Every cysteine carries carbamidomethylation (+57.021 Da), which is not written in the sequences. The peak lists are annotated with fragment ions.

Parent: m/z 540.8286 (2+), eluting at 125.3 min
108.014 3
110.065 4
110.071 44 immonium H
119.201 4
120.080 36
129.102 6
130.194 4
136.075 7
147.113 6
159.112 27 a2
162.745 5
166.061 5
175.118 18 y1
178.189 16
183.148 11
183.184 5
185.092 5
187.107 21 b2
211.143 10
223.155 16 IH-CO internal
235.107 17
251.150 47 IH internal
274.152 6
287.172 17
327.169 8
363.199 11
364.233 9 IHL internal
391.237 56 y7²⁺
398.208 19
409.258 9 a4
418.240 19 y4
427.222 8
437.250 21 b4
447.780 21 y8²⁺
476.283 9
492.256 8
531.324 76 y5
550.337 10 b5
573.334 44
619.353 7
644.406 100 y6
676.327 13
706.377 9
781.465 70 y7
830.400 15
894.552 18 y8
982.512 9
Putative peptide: SVIHLITAAR
Probability: 0.99
PTMs: none; Formula: C48H85N15O13; Calculated mass: 1079.6451 Da; Precursor mass error: -2.3 ppm; Backbone bonds with an ion: 6 of 9; Protein match: CDP-diacylglycerol--inositol 3-phosphatidyltransferase (CDIPT, O14735); Protein's organism: Homo sapiens; Precursor neutral mass: 1079.643 Da; Cleavage: one end was not made by the enzyme; Order taken from the database: S1-V2, T7-A9

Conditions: This one is from Homo sapiens. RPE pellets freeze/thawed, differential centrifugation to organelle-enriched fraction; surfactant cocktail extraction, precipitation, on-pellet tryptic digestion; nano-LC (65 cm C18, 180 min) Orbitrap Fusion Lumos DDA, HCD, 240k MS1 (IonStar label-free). Conditions of this sample: material: retinal pigment epithelium, organelle-enriched fraction; clinical group: no AMD (Minnesota Grading System stage 1). The protein sample was treated with trypsin for digestion. Instrument of acquisition: Orbitrap Fusion Lumos.